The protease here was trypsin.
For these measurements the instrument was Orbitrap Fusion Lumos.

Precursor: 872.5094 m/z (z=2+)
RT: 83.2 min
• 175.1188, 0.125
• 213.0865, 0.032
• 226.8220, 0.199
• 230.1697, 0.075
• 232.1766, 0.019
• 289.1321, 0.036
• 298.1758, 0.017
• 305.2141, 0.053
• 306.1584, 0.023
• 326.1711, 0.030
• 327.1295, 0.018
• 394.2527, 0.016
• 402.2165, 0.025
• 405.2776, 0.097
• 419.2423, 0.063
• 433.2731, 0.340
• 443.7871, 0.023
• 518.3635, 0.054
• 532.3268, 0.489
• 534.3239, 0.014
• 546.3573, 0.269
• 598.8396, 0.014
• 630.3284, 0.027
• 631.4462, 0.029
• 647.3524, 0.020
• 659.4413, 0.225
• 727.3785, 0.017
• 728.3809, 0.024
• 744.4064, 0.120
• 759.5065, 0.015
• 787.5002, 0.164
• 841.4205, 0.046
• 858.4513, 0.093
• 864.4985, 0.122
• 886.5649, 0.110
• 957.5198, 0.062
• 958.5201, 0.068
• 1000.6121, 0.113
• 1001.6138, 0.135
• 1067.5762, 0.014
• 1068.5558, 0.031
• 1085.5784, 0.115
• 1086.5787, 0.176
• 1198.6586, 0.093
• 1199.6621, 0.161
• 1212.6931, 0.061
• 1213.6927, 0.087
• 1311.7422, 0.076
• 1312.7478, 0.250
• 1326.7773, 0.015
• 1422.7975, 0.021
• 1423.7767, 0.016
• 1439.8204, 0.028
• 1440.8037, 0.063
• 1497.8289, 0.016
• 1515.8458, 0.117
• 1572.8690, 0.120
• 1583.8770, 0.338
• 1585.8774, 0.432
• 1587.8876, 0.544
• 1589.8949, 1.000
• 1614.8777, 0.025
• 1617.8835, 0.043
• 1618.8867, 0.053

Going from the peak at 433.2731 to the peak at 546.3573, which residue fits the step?
Gap: 113.0842 | Match: leucine or isoleucine (L/I) | Residue mass: 113.0841

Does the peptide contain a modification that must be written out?
Yes. Modification list: a TMTpro tag on the N-terminus.

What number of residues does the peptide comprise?
Its length is 12 residues.

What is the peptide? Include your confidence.
[+304.2071]-QLIQVNPDILMR
Estimated probability: 99%
Next best: none

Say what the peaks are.
175.1188: y1, 213.0865: int(PD), 289.1321: y2-NH3, 305.2141: cleaved tag, 306.1584: y2, 326.1711: int(PDI), 327.1295: int(NPD), 402.2165: y3-NH3, 405.2776: a1, 419.2423: y3, 433.2731: b1, 518.3635: a2, 532.3268: y4, 546.3573: b2, 630.3284: y5-NH3, 631.4462: a3, 647.3524: y5, 659.4413: b3, 727.3785: y6-NH3, 744.4064: y6, 759.5065: a4, 787.5002: b4, 841.4205: y7-NH3, 858.4513: y7, 886.5649: b5, 957.5198: y8, 958.5201: y8 isotope, 1000.6121: b6, 1001.6138: b6 isotope, 1067.5762: y9-H2O, 1068.5558: y9-NH3, 1085.5784: y9, 1198.6586: y10, 1212.6931: b8, 1213.6927: b8 isotope, 1311.7422: y11

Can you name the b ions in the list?
b1, b2, b3, b4, b5, b6 and b8.

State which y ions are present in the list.
y1, y2, y3, y4, y5, y6, y7, y8, y9, y10 and y11.

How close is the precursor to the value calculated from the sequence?
theoretical_mz=872.5092; error=+0.3 ppm.